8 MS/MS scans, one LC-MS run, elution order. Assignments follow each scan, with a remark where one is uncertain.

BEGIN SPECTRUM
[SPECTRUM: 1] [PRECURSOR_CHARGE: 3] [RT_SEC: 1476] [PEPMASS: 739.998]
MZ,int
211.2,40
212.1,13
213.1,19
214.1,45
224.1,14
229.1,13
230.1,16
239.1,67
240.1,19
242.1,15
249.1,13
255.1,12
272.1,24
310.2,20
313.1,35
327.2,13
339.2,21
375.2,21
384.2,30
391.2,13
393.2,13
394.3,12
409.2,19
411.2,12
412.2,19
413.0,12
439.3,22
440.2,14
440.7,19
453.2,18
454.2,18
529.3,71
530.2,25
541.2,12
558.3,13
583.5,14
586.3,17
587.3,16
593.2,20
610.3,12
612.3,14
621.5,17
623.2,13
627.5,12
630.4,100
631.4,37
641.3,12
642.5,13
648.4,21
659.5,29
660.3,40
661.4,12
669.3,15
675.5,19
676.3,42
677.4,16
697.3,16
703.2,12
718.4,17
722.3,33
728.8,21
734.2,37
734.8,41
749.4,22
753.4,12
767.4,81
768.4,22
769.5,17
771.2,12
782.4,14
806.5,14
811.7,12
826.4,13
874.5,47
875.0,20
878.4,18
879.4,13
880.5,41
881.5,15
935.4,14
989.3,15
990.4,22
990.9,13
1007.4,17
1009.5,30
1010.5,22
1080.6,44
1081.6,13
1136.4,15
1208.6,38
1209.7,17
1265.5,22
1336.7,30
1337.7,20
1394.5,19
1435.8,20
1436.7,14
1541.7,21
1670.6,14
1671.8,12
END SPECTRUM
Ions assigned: 648.4 (y5) | 878.4 (y7) | 1007.4 (y8) | 1136.4 (y9) | 1265.5 (y10) | 1394.5 (y11) | 1541.7 (y12) | 771.2 (y12 2+) | 1670.6 (y13) | 990.9 (y16 2+) | 239.1 (b2) | 339.2 (b6 2+) | 630.4 (y5-H2O) | 806.5 (b7-H2O) | 935.4 (b8-H2O) | 211.2 (a2) | 734.2 (precursor-H2O 3+) | 631.4 (y5-H2O iso1) | 1671.8 (y13 iso1)
Sequences that fit:
  HTPLVEFEEEES(+27.99)DKRESE (likely)
  HTPLVEFEEEESDKRES(+27.99)E (unlikely)
The doubt is over which residue is modified.
Source protein: Methylcrotonoyl-CoA carboxylase subunit alpha, mitochondrial (MCCC1, Q96RQ3)

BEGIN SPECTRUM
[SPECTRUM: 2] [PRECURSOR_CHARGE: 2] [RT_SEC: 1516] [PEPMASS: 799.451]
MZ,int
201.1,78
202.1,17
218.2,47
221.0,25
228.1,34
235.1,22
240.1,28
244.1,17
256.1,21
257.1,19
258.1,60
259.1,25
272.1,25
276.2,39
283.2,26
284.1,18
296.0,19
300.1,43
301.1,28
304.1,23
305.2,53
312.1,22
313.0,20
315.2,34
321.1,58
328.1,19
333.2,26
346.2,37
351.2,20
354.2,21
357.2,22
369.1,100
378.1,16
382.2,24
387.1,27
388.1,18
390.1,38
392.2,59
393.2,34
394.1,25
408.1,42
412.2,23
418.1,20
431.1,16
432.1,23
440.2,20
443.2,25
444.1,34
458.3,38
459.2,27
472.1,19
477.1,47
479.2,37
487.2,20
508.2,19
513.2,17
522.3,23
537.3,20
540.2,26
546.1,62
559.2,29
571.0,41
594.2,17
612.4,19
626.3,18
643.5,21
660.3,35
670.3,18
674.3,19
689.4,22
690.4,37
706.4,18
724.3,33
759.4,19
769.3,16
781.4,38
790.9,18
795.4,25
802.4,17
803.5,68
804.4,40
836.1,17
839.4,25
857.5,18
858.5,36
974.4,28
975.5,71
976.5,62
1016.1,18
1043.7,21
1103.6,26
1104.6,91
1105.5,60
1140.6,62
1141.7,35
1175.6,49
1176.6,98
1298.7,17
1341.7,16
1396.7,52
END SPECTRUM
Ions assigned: 218.2 (y2) | 346.2 (y3) | 559.2 (y6) | 660.3 (y7) | 759.4 (y8) | 858.5 (y9) | 1043.7 (y11) | 522.3 (y11 2+) | 1140.6 (y12) | 571.0 (y12 2+) | 1298.7 (y14) | 706.4 (y15 2+) | 300.1 (b3) | 387.1 (b4) | 458.3 (b5) | 612.4 (b7) | 839.4 (b9) | 328.1 (y3-H2O) | 369.1 (b4-H2O) | 440.2 (b5-H2O) | 537.3 (b6-H2O) | 594.2 (b7-H2O) | 272.1 (a3) | 1141.7 (y12 iso1)
Sequences that fit:
  (+27.99)-GTISAPGKVVTAAAQAK (likely)
  GT(+27.99)ISAPGKVVTAAAQAK (unlikely)
The doubt is over which residue is modified.
Source protein: Treacle protein (TCOF1, Q13428)

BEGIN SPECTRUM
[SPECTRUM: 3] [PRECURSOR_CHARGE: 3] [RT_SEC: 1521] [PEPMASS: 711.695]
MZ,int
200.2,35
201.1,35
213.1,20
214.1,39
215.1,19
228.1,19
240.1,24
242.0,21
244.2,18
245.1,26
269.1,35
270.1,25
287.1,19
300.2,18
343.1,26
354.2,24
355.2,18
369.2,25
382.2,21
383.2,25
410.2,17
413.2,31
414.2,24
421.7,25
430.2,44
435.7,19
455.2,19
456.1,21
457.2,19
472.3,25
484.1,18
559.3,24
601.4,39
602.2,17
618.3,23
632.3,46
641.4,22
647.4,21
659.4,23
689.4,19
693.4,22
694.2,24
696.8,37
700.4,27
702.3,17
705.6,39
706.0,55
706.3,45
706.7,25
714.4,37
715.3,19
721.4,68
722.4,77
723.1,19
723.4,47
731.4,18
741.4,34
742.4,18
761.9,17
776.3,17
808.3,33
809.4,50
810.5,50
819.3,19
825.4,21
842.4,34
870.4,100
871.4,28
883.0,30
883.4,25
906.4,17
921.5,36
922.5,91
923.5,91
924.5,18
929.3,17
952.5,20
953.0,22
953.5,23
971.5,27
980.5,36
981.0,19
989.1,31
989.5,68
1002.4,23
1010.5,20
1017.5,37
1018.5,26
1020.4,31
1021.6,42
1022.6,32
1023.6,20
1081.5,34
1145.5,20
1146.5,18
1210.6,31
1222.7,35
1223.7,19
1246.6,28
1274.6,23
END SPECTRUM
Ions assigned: 618.3 (y5) | 731.4 (y6) | 632.3 (y10 2+) | 696.8 (y11 2+) | 825.4 (y13 2+) | 883.0 (y14 2+) | 1010.5 (y16 2+) | 213.1 (b2) | 369.2 (b3) | 741.4 (b6) | 870.4 (b7) | 435.7 (b7 2+) | 1017.5 (b8) | 1145.5 (b9) | 1274.6 (b10) | 472.3 (y4-NH3) | 706.0 (precursor-H2O 3+) | 742.4 (b6 iso1) | 871.4 (b7 iso1) | 1018.5 (b8 iso1) | 1146.5 (b9 iso1)
Sequences that fit:
  IVRS(+27.99)EQEFQEQLESARR (probable)
Modifications: formylation on S4; Chemical formula: C89H145N29O32; Bond coverage: 11 of 16; Source protein: Methylcrotonoyl-CoA carboxylase subunit alpha, mitochondrial (MCCC1, Q96RQ3)

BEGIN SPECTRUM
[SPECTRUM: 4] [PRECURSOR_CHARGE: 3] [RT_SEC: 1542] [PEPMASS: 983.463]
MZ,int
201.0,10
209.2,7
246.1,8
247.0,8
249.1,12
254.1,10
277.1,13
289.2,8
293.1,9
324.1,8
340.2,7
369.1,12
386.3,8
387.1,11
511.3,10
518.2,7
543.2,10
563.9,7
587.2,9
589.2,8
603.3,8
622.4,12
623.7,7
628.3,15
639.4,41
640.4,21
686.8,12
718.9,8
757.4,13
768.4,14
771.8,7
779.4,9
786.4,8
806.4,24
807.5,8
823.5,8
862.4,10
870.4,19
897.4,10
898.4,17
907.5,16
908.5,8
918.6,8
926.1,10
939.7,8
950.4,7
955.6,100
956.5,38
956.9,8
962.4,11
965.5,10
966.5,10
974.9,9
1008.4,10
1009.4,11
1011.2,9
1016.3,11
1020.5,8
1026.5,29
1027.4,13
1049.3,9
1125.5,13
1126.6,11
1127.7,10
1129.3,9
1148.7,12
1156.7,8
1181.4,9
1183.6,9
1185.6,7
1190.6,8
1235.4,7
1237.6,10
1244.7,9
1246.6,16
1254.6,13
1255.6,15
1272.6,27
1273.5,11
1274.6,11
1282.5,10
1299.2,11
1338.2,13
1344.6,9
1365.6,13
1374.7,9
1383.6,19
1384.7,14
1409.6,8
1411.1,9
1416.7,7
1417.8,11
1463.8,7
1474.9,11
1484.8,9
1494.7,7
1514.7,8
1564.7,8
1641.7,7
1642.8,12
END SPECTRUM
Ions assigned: 289.2 (y3) | 386.3 (y4) | 639.4 (y6) | 768.4 (y7) | 897.4 (y8) | 1026.5 (y9) | 1254.6 (y11) | 1383.6 (y12) | 201.0 (b2) | 387.1 (b4) | 757.4 (b7) | 1272.6 (b11) | 1564.7 (b13) | 622.4 (y6-NH3) | 1008.4 (y9-H2O) | 1009.4 (y9-NH3) | 1237.6 (y11-NH3) | 1494.7 (y13-H2O) | 369.1 (b4-H2O or y4-NH3) | 1125.5 (y10 or b10-H2O) | 640.4 (y6 iso1) | 1027.4 (y9 iso1) | 1273.5 (b11 iso1) | 1384.7 (y12 iso1)
Sequences that fit:
  VTEGTIREEQEYEEEVEEEPRPAAK with an M+1 precursor (probable)
Modifications: none; Chemical formula: C124H195N33O50; Bond coverage: 12 of 24; Source protein: Band 4.1-like protein 2 (EPB41L2, O43491)

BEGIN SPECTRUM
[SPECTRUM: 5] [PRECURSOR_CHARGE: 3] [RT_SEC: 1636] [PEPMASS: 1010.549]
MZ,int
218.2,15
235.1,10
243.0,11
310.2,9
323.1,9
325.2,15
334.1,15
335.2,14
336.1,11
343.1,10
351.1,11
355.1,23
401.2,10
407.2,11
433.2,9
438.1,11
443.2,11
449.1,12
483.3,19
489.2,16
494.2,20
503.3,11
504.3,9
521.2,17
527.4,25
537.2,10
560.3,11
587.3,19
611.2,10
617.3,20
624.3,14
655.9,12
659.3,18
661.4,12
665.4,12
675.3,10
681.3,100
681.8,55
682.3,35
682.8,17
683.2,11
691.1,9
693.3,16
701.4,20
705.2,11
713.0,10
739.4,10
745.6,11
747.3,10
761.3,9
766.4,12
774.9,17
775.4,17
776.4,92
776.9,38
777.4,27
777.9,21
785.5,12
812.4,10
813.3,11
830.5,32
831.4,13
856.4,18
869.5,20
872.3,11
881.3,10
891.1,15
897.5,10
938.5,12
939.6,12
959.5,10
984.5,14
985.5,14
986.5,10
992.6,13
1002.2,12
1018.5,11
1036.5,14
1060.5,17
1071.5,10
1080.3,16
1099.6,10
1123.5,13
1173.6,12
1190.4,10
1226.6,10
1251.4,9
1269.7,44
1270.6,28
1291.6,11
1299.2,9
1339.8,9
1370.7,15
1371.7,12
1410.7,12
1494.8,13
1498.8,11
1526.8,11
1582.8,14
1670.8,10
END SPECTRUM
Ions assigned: 218.2 (y2) | 527.4 (y5) | 701.4 (y7) | 869.5 (y9) | 984.5 (y10) | 1071.5 (y11) | 1269.7 (y13) | 1370.7 (y14) | 1498.8 (y15) | 1299.2 (y25 2+) | 433.2 (b4) | 659.3 (b6) | 766.4 (b14 2+) | 830.5 (b15 2+) | 881.3 (b16 2+) | 1270.6 (y13 iso1) | 1371.7 (y14 iso1)
Sequences that fit:
  VAFDPEQKPLHGVLKTPTSS(+27.99)PASSPLVAK (unlikely)
  VAFDPEQKPLHGVLKTPTS(+27.99)SPASSPLVAK (unlikely)
The doubt is over which residue is modified.

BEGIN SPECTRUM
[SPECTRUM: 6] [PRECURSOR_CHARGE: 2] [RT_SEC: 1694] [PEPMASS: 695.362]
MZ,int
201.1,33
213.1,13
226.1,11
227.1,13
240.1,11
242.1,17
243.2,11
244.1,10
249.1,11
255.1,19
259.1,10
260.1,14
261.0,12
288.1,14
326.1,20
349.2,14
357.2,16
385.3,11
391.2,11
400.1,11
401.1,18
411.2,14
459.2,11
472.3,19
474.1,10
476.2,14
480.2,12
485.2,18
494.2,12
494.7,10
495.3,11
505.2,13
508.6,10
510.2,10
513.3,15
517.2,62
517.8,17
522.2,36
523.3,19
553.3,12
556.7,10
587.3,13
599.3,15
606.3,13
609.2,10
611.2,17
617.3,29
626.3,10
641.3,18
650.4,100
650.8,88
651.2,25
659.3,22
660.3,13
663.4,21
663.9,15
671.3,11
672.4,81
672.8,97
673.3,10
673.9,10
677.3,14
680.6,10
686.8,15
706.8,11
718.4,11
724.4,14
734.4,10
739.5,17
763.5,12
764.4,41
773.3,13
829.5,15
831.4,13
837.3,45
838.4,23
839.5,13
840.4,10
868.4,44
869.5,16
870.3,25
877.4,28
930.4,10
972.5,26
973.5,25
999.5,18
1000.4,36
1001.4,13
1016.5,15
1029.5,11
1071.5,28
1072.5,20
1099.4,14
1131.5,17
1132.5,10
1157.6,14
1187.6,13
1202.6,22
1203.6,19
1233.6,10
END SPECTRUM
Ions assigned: 391.2 (y3) | 522.2 (y4) | 651.2 (y5) | 764.4 (y6) | 877.4 (y7) | 517.2 (y8 2+) | 242.1 (b3) | 357.2 (b4) | 513.3 (b5) | 626.3 (b6) | 739.5 (b7) | 868.4 (b8) | 999.5 (b9) | 505.2 (y4-NH3) | 1016.5 (y8-NH3) | 1131.5 (y9-NH3) | 650.8 (y11-H2O 2+) | 485.2 (a5) | 869.5 (b8 iso1) | 1132.5 (y9-NH3 iso1)
Sequences that fit:
  AVADRLLEMTS(+27.99)R (possible)
  AVADRLLEMT(+27.99)SR (unlikely)
The doubt is over which residue is modified.

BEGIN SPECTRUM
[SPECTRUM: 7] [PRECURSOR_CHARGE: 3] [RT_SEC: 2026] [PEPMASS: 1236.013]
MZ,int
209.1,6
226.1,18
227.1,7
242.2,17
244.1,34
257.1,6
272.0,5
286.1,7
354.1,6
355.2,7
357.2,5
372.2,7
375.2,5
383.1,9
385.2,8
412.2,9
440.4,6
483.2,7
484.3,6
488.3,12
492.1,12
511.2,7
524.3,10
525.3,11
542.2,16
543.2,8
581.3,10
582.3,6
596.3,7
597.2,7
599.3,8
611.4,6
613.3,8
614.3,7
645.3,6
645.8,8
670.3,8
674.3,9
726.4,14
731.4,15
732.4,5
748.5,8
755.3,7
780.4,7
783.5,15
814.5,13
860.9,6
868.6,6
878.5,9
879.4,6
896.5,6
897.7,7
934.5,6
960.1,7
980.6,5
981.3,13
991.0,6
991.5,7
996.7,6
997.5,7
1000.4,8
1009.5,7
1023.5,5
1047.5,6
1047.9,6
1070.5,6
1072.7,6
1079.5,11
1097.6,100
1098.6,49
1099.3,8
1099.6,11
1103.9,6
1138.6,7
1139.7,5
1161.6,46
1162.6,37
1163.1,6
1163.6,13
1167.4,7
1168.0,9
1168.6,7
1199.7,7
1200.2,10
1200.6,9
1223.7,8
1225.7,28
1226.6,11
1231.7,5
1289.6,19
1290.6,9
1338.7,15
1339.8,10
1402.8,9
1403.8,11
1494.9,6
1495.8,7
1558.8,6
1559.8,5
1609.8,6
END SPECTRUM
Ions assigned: 755.3 (y6) | 868.6 (y7) | 981.3 (y8) | 1225.7 (y10) | 412.2 (b4) | 483.2 (b5) | 611.4 (b6) | 1009.5 (b9-H2O) | 1138.6 (b10-NH3) | 1139.7 (b10-NH3 iso1)
Sequences that fit:
  AENPAQLM(+15.99)RKANTVASVLLDVALGLMLLSWLHGR with an M+2 precursor (likely)

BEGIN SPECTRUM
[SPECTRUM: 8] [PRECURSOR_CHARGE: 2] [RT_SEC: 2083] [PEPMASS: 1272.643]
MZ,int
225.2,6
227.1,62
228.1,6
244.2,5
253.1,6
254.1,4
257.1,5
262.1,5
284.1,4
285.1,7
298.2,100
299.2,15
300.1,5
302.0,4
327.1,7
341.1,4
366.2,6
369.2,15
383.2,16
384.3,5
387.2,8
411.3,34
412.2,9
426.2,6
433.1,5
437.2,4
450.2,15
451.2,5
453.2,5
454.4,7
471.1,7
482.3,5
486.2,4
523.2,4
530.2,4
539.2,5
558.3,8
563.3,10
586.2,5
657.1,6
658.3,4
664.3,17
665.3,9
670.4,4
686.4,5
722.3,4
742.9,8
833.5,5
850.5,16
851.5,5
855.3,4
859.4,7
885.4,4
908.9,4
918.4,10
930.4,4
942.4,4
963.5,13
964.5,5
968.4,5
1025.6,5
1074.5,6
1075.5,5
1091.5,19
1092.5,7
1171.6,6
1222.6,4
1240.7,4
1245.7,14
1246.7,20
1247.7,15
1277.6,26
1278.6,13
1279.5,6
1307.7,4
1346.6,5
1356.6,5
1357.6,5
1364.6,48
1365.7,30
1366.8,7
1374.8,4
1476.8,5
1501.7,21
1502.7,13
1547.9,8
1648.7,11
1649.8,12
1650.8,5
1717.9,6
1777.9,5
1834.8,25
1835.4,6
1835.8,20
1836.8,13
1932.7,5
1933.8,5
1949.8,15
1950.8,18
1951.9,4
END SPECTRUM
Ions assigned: 262.1 (y2) | 450.2 (y4) | 563.3 (y5) | 664.3 (y6) | 850.5 (y8) | 963.5 (y9) | 1091.5 (y10) | 1277.6 (y12) | 1364.6 (y13) | 1501.7 (y14) | 1648.7 (y15) | 1777.9 (y16) | 1834.8 (y17) | 1949.8 (y18) | 227.1 (b2) | 298.2 (b3) | 411.3 (b4) | 244.2 (y2-H2O) | 433.1 (y4-NH3) | 833.5 (y8-NH3) | 1074.5 (y10-NH3) | 1346.6 (y13-H2O) | 1932.7 (y18-NH3) | 1025.6 (b10-H2O) | 1307.7 (b13-NH3) | 383.2 (a4) | 412.2 (b4 iso1) | 451.2 (y4 iso1) | 665.3 (y6 iso1) | 851.5 (y8 iso1) | 964.5 (y9 iso1) | 1092.5 (y10 iso1) | 1278.6 (y12 iso1) | 1365.7 (y13 iso1) | 1502.7 (y14 iso1) | 1649.8 (y15 iso1) | 1933.8 (y18-NH3 iso1) | 1950.8 (y18 iso1)
Sequences that fit:
  LIALLAN(+0.98)GEFHSGEQLGETLGMSR (probable)
Modifications: deamidation on N7; Chemical formula: C110H178N30O37S; Bond coverage: 17 of 23; Source protein: Bifunctional ligase/repressor BirA (birA, P06709)

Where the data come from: The sample comes from Homo sapiens. The sample: strain: HEK293A; material: cells; genotype: co-transfected NTD-RRP1B and CTD-PP1g split TurboID; treatment: biotin labeling; time: 4 h biotin labeling; extract: streptavidin affinity purification, on-bead digestion. Digestion: trypsin. The measurements used LTQ Orbitrap as the mass spectrometer and HCD for fragmentation. MS2 resolution: low (0.5 m/z tolerance).